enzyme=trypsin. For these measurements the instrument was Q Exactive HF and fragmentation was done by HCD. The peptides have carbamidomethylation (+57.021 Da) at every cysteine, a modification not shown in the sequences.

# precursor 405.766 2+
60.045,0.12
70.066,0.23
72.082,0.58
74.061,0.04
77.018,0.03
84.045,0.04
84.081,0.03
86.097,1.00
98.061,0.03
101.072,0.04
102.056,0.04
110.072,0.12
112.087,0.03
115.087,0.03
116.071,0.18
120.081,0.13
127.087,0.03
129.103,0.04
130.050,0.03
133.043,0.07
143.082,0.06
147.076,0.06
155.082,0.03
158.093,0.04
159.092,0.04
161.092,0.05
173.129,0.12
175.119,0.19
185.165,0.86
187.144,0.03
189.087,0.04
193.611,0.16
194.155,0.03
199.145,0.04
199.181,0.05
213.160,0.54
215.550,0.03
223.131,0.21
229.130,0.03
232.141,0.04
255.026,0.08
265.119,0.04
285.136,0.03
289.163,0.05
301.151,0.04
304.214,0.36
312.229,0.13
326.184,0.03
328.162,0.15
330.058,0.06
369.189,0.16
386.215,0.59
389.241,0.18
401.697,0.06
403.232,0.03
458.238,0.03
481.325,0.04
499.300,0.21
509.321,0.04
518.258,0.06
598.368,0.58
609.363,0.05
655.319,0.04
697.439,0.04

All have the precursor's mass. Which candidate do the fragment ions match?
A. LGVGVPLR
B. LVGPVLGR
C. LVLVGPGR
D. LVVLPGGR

D, LVVLPGGR.

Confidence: 99%
Annotated peaks: imm. L/I at 86.10 | a_2 at 185.17 | y_4 at 386.22 | imm. V at 72.08 | y_6 at 598.37 | b_2 at 213.16 | imm. P at 70.07 | y_5 at 499.30 | y_1 at 175.12 | y_4²⁺ at 193.61 | y_4-NH3 at 369.19 | b_3 at 312.23 | y_3 at 289.16 | VV internal at 199.15 | y_2 at 232.14 | y_7 at 697.44 | y_1-NH3 at 158.09 | PG internal at 155.08 | imm. R-NH3 at 112.09 | PG-CO internal at 127.09